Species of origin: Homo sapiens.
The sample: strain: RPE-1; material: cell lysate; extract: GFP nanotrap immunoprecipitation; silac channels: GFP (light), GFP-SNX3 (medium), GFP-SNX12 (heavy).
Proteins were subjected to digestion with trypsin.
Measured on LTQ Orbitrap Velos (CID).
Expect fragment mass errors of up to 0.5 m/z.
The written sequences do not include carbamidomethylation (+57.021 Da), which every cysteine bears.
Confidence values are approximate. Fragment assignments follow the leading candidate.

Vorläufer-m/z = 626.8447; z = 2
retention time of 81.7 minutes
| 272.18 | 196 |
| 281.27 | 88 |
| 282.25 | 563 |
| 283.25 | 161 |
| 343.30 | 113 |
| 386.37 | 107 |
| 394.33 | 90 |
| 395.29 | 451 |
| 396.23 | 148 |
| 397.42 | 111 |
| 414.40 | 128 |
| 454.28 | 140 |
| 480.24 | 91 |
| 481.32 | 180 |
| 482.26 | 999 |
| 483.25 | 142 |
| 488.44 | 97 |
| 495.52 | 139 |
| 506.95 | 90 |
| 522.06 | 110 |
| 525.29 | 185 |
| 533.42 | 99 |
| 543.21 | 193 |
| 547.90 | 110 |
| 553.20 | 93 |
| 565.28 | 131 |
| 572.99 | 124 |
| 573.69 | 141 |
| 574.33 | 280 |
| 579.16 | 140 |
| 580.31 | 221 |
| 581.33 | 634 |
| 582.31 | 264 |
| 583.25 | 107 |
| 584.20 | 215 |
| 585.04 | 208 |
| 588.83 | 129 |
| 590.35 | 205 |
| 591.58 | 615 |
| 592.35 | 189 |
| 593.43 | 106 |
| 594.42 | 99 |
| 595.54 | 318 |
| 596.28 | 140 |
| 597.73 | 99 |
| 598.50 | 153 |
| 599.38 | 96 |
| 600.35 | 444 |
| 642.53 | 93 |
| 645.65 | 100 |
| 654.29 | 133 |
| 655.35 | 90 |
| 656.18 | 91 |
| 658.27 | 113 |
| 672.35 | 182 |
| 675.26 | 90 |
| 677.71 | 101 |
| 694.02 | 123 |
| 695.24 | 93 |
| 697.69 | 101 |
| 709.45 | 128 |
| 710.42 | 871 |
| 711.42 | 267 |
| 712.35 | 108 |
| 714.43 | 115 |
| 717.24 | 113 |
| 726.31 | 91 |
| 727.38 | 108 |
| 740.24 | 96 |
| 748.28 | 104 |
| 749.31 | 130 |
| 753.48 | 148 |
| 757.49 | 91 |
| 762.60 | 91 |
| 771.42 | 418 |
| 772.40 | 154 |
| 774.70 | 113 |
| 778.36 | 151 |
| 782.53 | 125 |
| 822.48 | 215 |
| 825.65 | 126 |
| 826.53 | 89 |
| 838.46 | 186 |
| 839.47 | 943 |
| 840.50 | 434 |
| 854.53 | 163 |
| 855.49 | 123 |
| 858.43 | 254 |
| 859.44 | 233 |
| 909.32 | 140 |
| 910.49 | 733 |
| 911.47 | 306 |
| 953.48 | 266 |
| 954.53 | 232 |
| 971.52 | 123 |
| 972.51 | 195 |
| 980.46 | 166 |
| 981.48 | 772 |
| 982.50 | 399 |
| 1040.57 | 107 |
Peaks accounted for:
- 282.25: y2
- 395.29: y3
- 482.26: y4
- 581.33: y5
- 710.42: y6
- 839.47: y7
- 910.49: y8
- 981.48: y9
- 272.18: b3
- 343.30: b4
- 543.21: b6
- 672.35: b7
- 771.42: b8
- 858.43: b9
- 971.52: b10
- 822.48: y7-NH3
- 525.29: b6-H2O
- 654.29: b7-H2O
- 953.48: b10-H2O
- 483.25: y4 13C
- 582.31: y5 13C
- 711.42: y6 13C
- 772.40: b8 13C
- 840.50: y7 13C
- 911.47: y8 13C
- 982.50: y9 13C
Rank 1: TGIAAEEVSLPR(+10) (almost certain)
Modifications: a heavy SILAC label on R12
Molecular formula: C47[13C]6H91N11[15N]4O19
Calculated mass: 1251.6698 Da
Bond coverage: 8 of 11
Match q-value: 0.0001
Protein: Insulin receptor substrate 1 (IRS1, P35568)
Position in protein: 1017-1028
Taxon: Homo sapiens
Precursor neutral mass: 1251.675 Da
Stretches of unproven order: T1-I3, P11-R12